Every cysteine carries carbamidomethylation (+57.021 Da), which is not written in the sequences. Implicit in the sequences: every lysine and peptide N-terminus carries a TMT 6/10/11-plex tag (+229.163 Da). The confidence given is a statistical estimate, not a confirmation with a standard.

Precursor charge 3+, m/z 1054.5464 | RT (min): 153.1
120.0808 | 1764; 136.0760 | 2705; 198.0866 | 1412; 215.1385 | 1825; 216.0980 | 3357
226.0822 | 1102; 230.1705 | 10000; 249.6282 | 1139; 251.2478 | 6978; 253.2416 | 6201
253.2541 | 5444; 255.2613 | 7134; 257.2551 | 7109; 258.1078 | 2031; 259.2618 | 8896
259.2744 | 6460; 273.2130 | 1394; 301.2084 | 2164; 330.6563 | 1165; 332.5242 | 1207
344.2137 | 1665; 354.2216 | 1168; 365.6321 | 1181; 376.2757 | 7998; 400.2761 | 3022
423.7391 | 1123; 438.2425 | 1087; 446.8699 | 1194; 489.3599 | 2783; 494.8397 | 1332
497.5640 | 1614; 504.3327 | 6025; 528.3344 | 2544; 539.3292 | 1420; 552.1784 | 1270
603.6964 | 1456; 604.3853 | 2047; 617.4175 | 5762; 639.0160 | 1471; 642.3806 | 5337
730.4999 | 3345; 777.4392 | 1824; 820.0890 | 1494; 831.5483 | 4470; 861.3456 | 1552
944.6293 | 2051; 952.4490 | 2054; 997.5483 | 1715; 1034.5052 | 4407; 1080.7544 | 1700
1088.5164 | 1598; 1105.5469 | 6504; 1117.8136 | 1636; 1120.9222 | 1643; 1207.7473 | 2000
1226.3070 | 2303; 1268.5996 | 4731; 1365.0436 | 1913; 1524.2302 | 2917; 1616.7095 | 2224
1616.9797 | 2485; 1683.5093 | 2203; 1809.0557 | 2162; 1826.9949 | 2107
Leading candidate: AVQNYNDAYSQSQDQEFITIIQK 0.99
Modifications: only the fixed ones
Formula: C134[13C]8H219N33[15N]2O46
Calculated mass: 3160.6083 Da
Explained intensity: 39%
Bonds covered: 13 of 22
Source protein: G-protein coupled receptors family 2 profile 2 domain-containing protein (MGAL_10B036646, A0A8B6GVY5)
Location: 97-119
Organism: Mytilus galloprovincialis
Stretches of unproven order: Y5-D7, S10-F17
Assignments:
m/z 120.0808: imm(F)
m/z 136.0760: imm(Y)
m/z 230.1705: cleaved tag
m/z 273.2130: a1
m/z 301.2084: b1
m/z 376.2757: y1
m/z 400.2761: b2
m/z 504.3327: y2
m/z 528.3344: b3
m/z 617.4175: y3
m/z 642.3806: b4
m/z 730.4999: y4
m/z 831.5483: y5
m/z 944.6293: y6
m/z 1034.5052: b7
m/z 1088.5164: b8-NH3
m/z 1105.5469: b8
m/z 1268.5996: b9

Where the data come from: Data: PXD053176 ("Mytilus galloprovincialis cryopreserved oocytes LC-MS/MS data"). The sample was obtained from Mytilus galloprovincialis. Sample details: material: oocytes; multiplexed conditions: seawater control, DMSO 1.5 M, ethylene glycol 1.5 M, each cryoprotectant with flash freezing or monitored slow freezing; fraction: 4. Proteins were digested with trypsin. Tandem mass spectra were obtained on LTQ Orbitrap Elite.